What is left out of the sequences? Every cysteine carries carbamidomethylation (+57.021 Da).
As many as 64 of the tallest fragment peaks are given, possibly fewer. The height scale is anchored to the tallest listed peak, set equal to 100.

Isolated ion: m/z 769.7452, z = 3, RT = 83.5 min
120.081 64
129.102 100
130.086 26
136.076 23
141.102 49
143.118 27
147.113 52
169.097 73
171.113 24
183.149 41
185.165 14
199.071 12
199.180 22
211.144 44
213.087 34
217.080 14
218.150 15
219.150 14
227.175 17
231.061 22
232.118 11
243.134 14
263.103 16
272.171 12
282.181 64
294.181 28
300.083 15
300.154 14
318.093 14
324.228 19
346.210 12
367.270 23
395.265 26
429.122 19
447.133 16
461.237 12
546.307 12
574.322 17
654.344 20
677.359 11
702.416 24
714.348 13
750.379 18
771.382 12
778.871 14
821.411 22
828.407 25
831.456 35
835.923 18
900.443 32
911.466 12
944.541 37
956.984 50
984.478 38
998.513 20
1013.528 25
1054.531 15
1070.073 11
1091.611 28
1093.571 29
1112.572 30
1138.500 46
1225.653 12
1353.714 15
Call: APLIIETSEGAIKYAGNGDIFK 99%
PTMs: none
Elemental formula: C105H167N25O33
Monoisotopic mass: 2306.2158 Da
Precursor mass error: -0.9 ppm
Share of listed intensity explained: 62%
Cleavages seen: 13 of 21
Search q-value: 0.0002
Protein match: Fructose-1,6-bisphosphate aldolase, class II (Ferpe_0489, H9UAT4)
Measured neutral mass: 2306.214 Da
Annotation: y1+ 147.113 | y2+ 294.181 | y7+ 750.379 | y8+ 821.411 | y9+ 984.478 | y10+ 1112.572 | y11+ 1225.653 | y13+ 1353.714 | y13++ 677.359 | y16++ 835.923 | y17++ 900.443 | y18++ 956.984 | y19++ 1013.528 | y20++ 1070.073 | b2+ 169.097 | b3+ 282.181 | b4+ 395.265 | y1-H2O+ 129.102 | y1-NH3+ 130.086 | b20-H2O++ 998.513 | a2+ 141.102 | a4+ 367.270 | internal PL-CO 183.149 | internal SE-H2O 199.071 | internal LI-CO 199.180 | internal PL 211.144 | internal SE 217.080 | internal LI 227.175 | internal IE 243.134 | internal PLI 324.228 | imm(F) 120.081 | imm(Y) 136.076

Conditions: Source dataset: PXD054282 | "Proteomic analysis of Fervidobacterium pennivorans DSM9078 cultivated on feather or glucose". The sample comes from Fervidobacterium pennivorans DSM 9078. Digestion enzyme: trypsin. Recorded on Orbitrap Exploris 480.